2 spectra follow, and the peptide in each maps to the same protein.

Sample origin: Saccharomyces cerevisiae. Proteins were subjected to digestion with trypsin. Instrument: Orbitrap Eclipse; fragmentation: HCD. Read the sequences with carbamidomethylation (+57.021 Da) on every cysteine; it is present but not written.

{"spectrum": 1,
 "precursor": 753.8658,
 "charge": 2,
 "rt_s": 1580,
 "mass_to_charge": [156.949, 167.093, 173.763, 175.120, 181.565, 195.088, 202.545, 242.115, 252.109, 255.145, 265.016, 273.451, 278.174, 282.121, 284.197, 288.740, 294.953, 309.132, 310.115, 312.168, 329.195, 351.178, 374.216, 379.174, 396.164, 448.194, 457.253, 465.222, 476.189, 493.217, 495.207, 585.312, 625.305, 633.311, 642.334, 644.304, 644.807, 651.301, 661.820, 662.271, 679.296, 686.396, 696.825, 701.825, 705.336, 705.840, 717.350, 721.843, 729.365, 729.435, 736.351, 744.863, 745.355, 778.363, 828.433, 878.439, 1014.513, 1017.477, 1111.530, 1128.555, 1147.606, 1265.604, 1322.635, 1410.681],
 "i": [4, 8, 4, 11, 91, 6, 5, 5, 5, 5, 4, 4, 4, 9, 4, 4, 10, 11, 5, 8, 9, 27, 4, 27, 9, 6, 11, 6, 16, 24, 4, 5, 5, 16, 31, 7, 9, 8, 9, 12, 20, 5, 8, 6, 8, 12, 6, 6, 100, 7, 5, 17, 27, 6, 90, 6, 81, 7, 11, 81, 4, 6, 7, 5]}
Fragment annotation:
175.120 y1
329.195 y3
457.253 y5
585.312 y6
642.334 y7
729.365 y8
828.433 y9
1014.513 y10
1128.555 y11
633.311 y12(2+)
1322.635 y13
661.820 y13(2+)
705.336 y14(2+)
242.115 b3
379.174 b4
493.217 b5
679.296 b6
778.363 b7
255.145 y2-17
312.168 y3-17
625.305 y7-17
1111.530 y11-17
696.825 y14-17(2+)
476.189 b5-17
662.271 b6-17
351.178 a4
465.222 a5
651.301 a6
744.863 precursor-18(2+)
745.355 precursor-17(2+)
167.093 int GH-28
195.088 int GH
252.109 int HN
282.121 int SGH
309.132 int GHN
396.164 int SGHN
495.207 int GHNW
705.840 y14(2+) M+1
Interpretation: PSGHNWVSGQGAGPR
Conf.: 0.99
Alternative assignments: nothing close

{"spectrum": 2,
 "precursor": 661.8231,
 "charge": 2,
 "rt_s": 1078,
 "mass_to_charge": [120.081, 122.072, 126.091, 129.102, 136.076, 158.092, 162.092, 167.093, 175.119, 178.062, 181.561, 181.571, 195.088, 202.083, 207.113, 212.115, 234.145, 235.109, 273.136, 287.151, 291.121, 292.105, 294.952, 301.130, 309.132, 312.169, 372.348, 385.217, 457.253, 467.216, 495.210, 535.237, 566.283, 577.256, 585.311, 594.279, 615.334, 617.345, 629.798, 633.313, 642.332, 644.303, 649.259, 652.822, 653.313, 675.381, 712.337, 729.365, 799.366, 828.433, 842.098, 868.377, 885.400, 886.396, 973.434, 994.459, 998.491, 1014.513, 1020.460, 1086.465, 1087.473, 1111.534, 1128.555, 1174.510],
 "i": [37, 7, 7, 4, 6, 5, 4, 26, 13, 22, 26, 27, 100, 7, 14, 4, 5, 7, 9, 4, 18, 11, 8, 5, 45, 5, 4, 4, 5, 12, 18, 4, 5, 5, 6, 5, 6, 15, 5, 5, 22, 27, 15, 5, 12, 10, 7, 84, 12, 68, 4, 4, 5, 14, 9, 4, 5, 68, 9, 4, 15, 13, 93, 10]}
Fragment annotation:
175.119 y1
457.253 y5
585.311 y6
642.332 y7
729.365 y8
828.433 y9
1014.513 y10
1128.555 y11
633.313 y12(2+)
195.088 b2
309.132 b3
495.210 b4
594.279 b5
994.459 b10
158.092 y1-17
312.169 y3-17
712.337 y8-17
1111.534 y11-17
291.121 b3-18
292.105 b3-17
577.256 b5-17
167.093 a2
467.216 a4
566.283 a5
652.822 precursor-18(2+)
653.313 precursor-17(2+)
273.136 int NW-28
301.130 int NW
Interpretation: GHNWVSGQGAGPR
Conf.: 0.99
Alternative assignments: nothing close

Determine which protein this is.
Elongation factor 3A (YEF3, P16521).

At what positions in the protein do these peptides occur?
PSGHNWVSGQGAGPR (973-987), GHNWVSGQGAGPR (975-987).

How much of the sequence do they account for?
The peptides include 15 of the 1044 residues of the protein (1%).